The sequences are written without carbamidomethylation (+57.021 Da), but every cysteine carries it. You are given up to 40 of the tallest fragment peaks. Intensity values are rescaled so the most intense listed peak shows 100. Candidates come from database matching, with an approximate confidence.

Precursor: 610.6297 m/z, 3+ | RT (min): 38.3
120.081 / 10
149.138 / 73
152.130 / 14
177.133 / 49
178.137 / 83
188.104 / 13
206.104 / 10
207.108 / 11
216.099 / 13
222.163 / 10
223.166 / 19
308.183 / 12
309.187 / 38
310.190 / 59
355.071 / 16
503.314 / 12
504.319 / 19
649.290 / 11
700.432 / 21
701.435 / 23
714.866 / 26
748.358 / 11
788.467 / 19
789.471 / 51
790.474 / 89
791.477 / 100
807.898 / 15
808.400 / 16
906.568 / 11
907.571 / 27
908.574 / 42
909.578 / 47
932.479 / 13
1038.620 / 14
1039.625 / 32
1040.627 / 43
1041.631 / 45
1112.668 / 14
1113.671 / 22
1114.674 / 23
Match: NTGEPVYHAIVWQCR
Posterior probability: 90%
Modified residues: only the fixed ones; Elemental formula: C81H120N24O23S; Calculated monoisotopic mass: 1828.8679 Da; Precursor error: -0.3 ppm; Matched intensity: 10%; Cleavages seen: 5 of 14; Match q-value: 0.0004; Stretches of unproven order: N1-T2, G3-E4, P5-H8, A9-I10, W12-R15
Assigned peaks: 188.104 is a2; 216.099 is b2; 649.290 is y4; 714.866 is y11^2+; 748.358 is y5; 807.898 is y13^2+; 808.400 is y13^2+ isotope; 932.479 is y7

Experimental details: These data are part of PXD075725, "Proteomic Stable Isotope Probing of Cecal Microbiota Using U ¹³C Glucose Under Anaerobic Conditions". Conditions of this sample: organism: mouse cecal microbiota; treatment: 100% U-13C glucose labelling; medium: deoxygenated M9 medium with 0.3 g/L sodium thioglycolate; setting: anaerobic incubation. Protease: trypsin. Data were collected with HCD fragmentation on Orbitrap Fusion Lumos.